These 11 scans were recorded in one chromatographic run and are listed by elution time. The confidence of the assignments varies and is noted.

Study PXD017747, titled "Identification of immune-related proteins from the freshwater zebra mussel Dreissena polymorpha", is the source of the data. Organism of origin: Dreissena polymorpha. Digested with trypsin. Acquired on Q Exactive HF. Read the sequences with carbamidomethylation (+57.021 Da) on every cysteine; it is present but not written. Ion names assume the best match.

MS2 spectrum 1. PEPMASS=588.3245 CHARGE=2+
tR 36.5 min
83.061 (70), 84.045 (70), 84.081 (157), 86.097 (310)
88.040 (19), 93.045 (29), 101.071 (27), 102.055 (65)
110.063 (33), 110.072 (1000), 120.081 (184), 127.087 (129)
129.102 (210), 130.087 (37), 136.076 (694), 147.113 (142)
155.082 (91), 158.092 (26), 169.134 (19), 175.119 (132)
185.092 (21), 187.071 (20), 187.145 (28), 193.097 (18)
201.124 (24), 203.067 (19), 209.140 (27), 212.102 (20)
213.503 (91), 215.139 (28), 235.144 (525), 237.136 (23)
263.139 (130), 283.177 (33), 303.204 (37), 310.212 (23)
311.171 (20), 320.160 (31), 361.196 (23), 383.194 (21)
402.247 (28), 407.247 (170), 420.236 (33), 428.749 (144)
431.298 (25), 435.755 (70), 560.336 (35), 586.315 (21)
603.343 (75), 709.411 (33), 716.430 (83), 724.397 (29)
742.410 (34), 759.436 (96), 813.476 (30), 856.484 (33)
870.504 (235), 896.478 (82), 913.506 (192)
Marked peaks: {"y1": 147.113, "y3": 303.204, "y5": 603.343, "y7": 759.436, "y8": 856.484, "y8++": 428.749, "y9": 913.506, "b2": 263.139, "b3": 320.160, "y1-H2O": 129.102, "y1-NH3": 130.087, "y5-NH3": 586.315, "y7-NH3": 742.410, "y8-NH3++": 420.236, "y9-NH3": 896.478, "a2": 235.144, "GPG internal": 212.102, "GPGV internal": 311.171, "PGVE internal": 383.194, "E-H2O immonium": 84.045, "K-NH3 immonium": 84.081, "E immonium": 102.055, "Y immonium": 136.076}
Call: VYGPGVEK[+43.0058]GVK [80%]
Precursor neutral mass: 1174.634 Da

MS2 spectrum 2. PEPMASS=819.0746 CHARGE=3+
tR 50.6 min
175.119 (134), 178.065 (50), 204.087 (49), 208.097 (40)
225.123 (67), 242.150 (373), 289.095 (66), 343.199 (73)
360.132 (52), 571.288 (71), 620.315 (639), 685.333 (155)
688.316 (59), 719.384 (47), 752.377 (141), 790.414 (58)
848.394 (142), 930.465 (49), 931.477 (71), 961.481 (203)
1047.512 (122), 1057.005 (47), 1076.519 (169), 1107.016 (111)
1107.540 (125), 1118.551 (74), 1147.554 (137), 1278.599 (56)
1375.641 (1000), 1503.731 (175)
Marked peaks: {"y1": 175.119, "y5": 571.288, "y6": 685.333, "y7": 848.394, "y8": 961.481, "y9": 1076.519, "y10": 1147.554, "y11": 1278.599, "y12": 1375.641, "y12++": 688.316, "y13": 1503.731, "y13++": 752.377, "y20++": 1107.016, "b2": 242.150, "b3": 343.199, "y19-H2O++": 1047.512, "b2-NH3": 225.123}
Call: LQTTSAYSVKPMADLYNSHTAR at M+1 [99%]
Molecular formula: C106H168N30O35S | Bonds covered: 12 of 21 | Protein: VWFD domain-containing protein (DPMN_085264, A0A9D3YFR2) | Precursor neutral mass: 2454.202 Da (M+1 peak)

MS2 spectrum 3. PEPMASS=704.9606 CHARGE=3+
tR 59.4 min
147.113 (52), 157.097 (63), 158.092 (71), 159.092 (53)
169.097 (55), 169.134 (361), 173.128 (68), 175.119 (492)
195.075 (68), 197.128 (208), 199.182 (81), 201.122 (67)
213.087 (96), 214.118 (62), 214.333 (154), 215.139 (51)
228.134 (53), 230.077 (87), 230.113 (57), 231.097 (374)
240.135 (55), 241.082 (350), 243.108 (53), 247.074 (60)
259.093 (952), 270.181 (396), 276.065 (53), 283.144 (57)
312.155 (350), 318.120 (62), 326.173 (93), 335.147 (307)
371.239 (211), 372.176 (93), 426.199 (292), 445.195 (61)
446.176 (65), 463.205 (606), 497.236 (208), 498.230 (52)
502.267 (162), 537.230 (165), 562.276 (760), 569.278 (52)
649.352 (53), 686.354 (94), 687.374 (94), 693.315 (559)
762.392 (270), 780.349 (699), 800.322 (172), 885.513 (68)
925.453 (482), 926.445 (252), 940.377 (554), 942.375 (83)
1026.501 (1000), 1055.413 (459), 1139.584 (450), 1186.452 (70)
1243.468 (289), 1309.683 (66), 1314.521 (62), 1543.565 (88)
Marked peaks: {"y1": 175.119, "y2": 335.147, "y3": 463.205, "y4": 562.276, "y5": 693.315, "y6": 780.349, "y7": 940.377, "y8": 1055.413, "y9": 1186.452, "y10": 1243.468, "y11": 1314.521, "y13": 1543.565, "b2": 259.093, "b3": 372.176, "y1-NH3": 158.092, "y2-NH3": 318.120, "y3-H2O": 445.195, "y3-NH3": 446.176, "b2-H2O": 241.082, "a2": 231.097, "PV-CO internal": 169.134, "PV internal": 197.128, "VQ internal": 228.134, "DN internal": 230.077, "NAG internal": 243.108, "MD internal": 247.074, "DC internal": 276.065, "PVD internal": 312.155, "PVDN internal": 426.199, "PVDNA internal": 497.236}
Call: EEIPVDNAGMDCSMVQCR at M+2 [90%] or EEIPVDN[+0.9840]AGMDCSMVQCR at M+1 [5%]
Molecular formula: C82H135N25O32S4 | Bonds covered: 14 of 17 | Protein: Alpha-2-macroglobulin (DPMN_107739, A0A9D4K7I7) | Precursor neutral mass: 2111.860 Da (M+2 peak)

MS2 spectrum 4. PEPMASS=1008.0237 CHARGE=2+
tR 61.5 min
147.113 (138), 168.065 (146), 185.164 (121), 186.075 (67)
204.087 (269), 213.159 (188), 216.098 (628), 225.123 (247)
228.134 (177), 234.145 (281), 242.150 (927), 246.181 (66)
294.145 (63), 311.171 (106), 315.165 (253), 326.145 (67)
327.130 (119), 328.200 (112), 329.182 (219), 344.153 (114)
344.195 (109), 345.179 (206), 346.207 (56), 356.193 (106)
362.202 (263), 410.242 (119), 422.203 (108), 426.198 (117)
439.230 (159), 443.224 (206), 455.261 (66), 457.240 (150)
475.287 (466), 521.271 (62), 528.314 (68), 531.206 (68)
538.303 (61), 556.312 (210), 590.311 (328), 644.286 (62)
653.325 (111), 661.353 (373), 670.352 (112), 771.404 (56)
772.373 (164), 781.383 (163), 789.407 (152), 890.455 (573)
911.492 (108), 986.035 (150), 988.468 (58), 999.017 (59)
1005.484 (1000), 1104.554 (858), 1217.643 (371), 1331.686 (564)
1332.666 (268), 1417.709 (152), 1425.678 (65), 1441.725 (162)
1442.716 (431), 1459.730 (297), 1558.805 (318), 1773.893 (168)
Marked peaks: {"y1": 147.113, "y2": 234.145, "y3": 362.202, "y4": 475.287, "y12": 1331.686, "y13": 1459.730, "y14": 1558.805, "y16": 1773.893, "b2": 242.150, "b3": 329.182, "b4": 457.240, "b5": 556.312, "y3-H2O": 344.195, "y3-NH3": 345.179, "y13-H2O": 1441.725, "y13-NH3": 1442.716, "b2-NH3": 225.123, "b3-H2O": 311.171, "b4-H2O": 439.230, "b5-H2O": 538.303, "a5": 528.314, "precursor-H2O++": 999.017, "SQV internal": 315.165, "QVQ internal": 356.193, "QSQV internal": 443.224}
Call: LQSQVQTLVDTQ[-17.0265]ESLQSK [65%]
Precursor neutral mass: 2014.033 Da

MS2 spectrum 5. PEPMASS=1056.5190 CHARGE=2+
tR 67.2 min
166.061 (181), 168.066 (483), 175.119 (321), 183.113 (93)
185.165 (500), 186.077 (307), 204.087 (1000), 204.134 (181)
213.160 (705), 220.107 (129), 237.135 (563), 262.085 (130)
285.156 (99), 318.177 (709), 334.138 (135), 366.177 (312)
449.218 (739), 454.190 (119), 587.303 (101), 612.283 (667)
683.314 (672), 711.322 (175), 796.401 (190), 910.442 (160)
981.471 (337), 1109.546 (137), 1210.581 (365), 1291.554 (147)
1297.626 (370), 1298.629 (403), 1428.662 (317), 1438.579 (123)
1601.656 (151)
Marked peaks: {"y2": 204.134, "y3": 318.177, "y4": 449.218, "y5": 612.283, "y6": 683.314, "y7": 796.401, "y8": 910.442, "y9": 981.471, "y10": 1109.546, "y11": 1210.581, "y12": 1297.626, "y13": 1428.662, "b2": 213.160, "b13-NH3": 1298.629, "a2": 185.165, "LGN internal": 285.156}
Call: LVLGNGEMSTQANIAYMNGK at M+1 [95%]
Molecular formula: C89H147N25O30S2 | Bonds covered: 13 of 19 | Protein: VWFD domain-containing protein (DPMN_085264, A0A9D3YFR2) | Precursor neutral mass: 2111.023 Da (M+1 peak)

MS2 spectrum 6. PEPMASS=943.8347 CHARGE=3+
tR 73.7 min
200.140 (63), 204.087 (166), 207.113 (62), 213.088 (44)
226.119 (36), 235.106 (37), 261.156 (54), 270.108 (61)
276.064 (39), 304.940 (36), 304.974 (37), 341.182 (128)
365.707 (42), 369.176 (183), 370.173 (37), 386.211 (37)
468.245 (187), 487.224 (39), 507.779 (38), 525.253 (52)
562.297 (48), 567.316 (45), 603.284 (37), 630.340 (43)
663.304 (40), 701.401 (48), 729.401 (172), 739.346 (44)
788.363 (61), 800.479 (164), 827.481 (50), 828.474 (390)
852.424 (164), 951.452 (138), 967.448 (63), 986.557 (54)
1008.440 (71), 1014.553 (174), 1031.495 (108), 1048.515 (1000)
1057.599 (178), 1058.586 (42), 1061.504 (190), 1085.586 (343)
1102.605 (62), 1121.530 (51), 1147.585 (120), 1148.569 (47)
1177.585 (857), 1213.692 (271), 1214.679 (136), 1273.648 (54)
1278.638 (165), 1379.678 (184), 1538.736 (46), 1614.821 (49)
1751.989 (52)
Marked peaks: {"y2": 261.156, "y5": 562.297, "y8": 951.452, "y9": 1048.515, "y10": 1147.585, "y15": 1614.821, "b5": 630.340, "b6": 729.401, "b7": 828.474, "b8": 1014.553, "b8++": 507.779, "b9": 1085.586, "b10": 1213.692, "y9-NH3": 1031.495, "a7": 800.479, "a8": 986.557, "a9": 1057.599, "AK internal": 200.140, "PD internal": 213.088, "PDG internal": 270.108, "KPD internal": 341.182, "PDGV internal": 369.176, "PDGVV internal": 468.245, "PDGVVV internal": 567.316}
Call: RYPVNVVWAKPDGVVVPPEYMGLNK at M+2 [90%]
Molecular formula: C132H203N33O34S | Bonds covered: 11 of 24 | Protein: Uncharacterized protein (DPMN_045243, A0A9D4D5V9) | Precursor neutral mass: 2828.482 Da (M+2 peak)

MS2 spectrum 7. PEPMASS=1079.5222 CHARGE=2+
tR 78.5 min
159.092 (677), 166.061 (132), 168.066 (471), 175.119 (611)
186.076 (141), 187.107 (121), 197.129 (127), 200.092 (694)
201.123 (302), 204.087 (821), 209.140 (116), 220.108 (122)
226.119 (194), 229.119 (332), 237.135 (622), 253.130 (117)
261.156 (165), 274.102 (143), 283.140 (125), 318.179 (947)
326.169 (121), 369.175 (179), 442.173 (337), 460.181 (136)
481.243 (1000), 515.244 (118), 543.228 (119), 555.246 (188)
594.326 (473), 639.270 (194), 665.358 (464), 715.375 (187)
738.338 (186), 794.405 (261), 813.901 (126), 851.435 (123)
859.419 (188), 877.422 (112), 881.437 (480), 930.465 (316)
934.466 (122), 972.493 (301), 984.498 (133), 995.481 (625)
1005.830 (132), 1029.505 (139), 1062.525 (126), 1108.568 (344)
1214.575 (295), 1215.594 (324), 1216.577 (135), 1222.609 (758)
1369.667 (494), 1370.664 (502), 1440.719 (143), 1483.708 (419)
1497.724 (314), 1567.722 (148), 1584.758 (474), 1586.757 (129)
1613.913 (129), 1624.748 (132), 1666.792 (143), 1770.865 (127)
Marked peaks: {"y2": 261.156, "y3": 318.179, "y4": 481.243, "y5": 594.326, "y6": 665.358, "y7": 794.405, "y8": 881.437, "y9": 995.481, "y10": 1108.568, "y11": 1222.609, "y12": 1369.667, "y13": 1483.708, "y14": 1584.758, "y15": 1770.865, "b2": 229.119, "y15-NH3++": 877.422, "b4-H2O": 369.175, "a2": 201.123, "DGT internal": 274.102, "DGTW internal": 460.181, "W immonium": 159.092, "y12 13C": 1370.664}
Call: IDGTWTNFNLNSEALYGNK at M+1 [99%]
Molecular formula: C96H141N25O32 | Bonds covered: 15 of 18 | Protein: VWFD domain-containing protein (DPMN_057009, A0A9D4HU52) | Precursor neutral mass: 2157.030 Da (M+1 peak)

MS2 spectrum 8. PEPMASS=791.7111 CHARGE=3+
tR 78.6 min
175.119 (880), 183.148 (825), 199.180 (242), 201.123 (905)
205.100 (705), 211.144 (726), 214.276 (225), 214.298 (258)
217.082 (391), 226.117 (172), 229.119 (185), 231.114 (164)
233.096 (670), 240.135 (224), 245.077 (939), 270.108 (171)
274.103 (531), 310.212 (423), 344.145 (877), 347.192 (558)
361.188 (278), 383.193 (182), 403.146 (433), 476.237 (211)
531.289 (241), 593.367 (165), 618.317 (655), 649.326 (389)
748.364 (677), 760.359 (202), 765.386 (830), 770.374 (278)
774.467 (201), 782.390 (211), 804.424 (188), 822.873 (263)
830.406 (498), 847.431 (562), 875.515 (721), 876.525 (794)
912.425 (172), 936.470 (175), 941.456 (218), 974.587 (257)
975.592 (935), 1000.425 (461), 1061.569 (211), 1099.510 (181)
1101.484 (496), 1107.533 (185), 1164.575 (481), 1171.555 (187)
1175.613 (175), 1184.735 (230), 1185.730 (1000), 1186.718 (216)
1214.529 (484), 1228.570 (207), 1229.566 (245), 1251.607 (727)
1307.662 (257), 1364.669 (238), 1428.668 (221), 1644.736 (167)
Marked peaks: {"y3": 347.192, "y4": 476.237, "y6": 770.374, "y8": 1000.425, "y10": 1214.529, "y14": 1644.736, "y14++": 822.873, "y19++": 1107.533, "b3": 274.103, "b4": 403.146}
Call: SADEVLLSSQKDVDDFFEAEK at M+1 [90%]
Molecular formula: C103H158N24O40 | Bonds covered: 9 of 20 | Protein: Sorting nexin/Vps5-like C-terminal domain-containing protein (DPMN_098889, A0A9D4R6S2) | Precursor neutral mass: 2372.111 Da (M+1 peak)

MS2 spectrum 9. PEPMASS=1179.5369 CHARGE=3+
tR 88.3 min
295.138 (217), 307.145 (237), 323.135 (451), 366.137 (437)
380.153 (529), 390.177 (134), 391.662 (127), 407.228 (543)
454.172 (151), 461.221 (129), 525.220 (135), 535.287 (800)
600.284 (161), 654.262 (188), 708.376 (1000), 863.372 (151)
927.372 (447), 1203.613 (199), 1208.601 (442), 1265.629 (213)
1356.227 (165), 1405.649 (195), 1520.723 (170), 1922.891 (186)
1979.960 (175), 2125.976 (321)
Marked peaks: {"y2": 307.145, "y4": 525.220, "y5": 654.262, "y7": 927.372, "y4-CH4SO": 461.221, "y7-CH4SO": 863.372, "b6-H2O": 600.284, "b18-NH3": 1922.891}
Call: VTGSCLDFIDEFAKELGGQNTYYSWEAM[+15.9949]CK at M+1 [50%] or VTGSCLDFIDEFAKELGGQN[+0.9840]TYYSWEAM[+15.9949]CK [5%]
Precursor neutral mass: 3535.589 Da (M+1 peak)

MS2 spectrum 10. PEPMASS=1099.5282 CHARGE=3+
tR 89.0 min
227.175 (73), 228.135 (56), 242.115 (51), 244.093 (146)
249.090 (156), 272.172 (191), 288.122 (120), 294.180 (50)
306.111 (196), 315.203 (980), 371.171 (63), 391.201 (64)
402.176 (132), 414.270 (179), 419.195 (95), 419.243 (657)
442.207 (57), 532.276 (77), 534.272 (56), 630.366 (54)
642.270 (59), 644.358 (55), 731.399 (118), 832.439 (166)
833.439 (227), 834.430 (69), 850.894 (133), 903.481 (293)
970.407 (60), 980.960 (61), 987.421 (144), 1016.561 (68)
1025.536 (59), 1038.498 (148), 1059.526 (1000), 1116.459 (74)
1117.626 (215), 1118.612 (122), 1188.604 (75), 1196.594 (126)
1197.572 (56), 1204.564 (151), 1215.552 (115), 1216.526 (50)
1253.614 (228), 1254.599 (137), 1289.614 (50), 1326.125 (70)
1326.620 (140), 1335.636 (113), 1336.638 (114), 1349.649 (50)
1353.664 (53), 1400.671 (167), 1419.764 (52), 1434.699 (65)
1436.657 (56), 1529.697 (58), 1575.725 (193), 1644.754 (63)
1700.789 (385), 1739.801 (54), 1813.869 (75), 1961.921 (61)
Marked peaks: {"y2": 272.172, "y3": 419.243, "y4": 534.272, "y6": 833.439, "y8": 1059.526, "y9": 1196.594, "y10": 1253.614, "y11": 1400.671, "y12": 1529.697, "y14": 1700.789, "y14++": 850.894, "y15": 1813.869, "y16++": 980.960, "y17++": 1038.498, "y23++": 1326.620, "b2": 227.175, "b5": 532.276, "b13": 1336.638, "GLG internal": 228.135, "NE internal": 244.093, "TM[+15.9949] internal": 249.090, "TM[+15.9949]G internal": 306.111, "ITM[+15.9949]G internal": 419.195}
Call: LITM[+15.9949]GLGGEGYLN[+0.9840]FIGNEFGHPEWLDFPR [85%]
Molecular formula: C153H218N36O44S | Mass error: -0.6 ppm | Bonds covered: 16 of 28 | Precursor neutral mass: 3295.563 Da

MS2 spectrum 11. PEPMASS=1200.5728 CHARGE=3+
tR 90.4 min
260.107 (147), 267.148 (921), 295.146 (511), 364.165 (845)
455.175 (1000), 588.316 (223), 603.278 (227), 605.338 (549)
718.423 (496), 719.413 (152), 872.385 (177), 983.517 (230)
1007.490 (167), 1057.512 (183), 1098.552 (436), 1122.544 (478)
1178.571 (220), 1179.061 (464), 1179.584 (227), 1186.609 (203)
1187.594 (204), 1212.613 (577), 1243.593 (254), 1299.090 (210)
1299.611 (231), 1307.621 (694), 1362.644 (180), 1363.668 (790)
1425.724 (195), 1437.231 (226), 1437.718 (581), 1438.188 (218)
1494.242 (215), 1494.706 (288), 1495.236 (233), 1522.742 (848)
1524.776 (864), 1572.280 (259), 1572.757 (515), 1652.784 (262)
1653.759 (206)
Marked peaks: {"y5": 605.338, "y6": 718.423, "y10": 1212.613, "y13": 1425.724, "y14": 1524.776, "y19++": 1057.512, "y21++": 1178.571, "y24++": 1363.668, "y26++": 1494.242, "y27++": 1522.742, "y28++": 1572.280, "b2": 295.146, "b3": 455.175, "b7": 872.385, "y5-NH3": 588.316, "a2": 267.148, "CV internal": 260.107}
Call: FFCVGNFIQEIETCRGDVGGVYMAELPYLGR at M+2 [85%]
Molecular formula: C161H241N41O47S3 | Bonds covered: 12 of 30 | Protein: Peptidase S1 domain-containing protein (DPMN_149688, A0A9D4FGA7) | Precursor neutral mass: 3598.697 Da (M+2 peak)